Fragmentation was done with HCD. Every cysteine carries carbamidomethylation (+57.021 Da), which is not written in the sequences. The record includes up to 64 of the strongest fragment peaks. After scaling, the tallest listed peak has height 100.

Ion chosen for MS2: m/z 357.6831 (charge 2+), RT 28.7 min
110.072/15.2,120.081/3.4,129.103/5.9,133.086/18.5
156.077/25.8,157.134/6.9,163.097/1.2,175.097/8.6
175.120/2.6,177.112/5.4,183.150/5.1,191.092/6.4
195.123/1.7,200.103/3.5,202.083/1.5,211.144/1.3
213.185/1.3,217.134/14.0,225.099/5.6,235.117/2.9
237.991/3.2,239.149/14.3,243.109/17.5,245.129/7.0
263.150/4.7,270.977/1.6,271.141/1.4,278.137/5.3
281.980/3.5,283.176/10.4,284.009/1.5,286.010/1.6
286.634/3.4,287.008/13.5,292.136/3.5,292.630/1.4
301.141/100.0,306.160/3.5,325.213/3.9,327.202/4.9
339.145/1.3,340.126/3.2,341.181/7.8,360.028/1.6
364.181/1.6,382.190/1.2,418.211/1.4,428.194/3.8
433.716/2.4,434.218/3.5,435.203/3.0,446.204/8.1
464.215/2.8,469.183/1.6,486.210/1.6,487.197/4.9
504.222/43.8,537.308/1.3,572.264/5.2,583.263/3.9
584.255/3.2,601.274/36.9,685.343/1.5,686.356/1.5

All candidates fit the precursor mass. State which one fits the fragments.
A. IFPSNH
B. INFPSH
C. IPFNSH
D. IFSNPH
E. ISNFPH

Answer C: IPFNSH.

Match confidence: 90%
Labelled peaks: y1 at 156.08, y2 at 243.11, y4 at 504.22, y5 at 601.27, y5^2 at 301.14, b2 at 211.14, y2-18 at 225.10, y3-18 at 339.15, y3-17 at 340.13, y4-18 at 486.21, y4-17 at 487.20, y5-18 at 583.26, y5-18^2 at 292.14, y5-17^2 at 292.63, a2 at 183.15, internal NS at 202.08, internal PF-28 at 217.13, internal PF at 245.13, internal PFNS at 446.20, imm. H at 110.07, imm. F at 120.08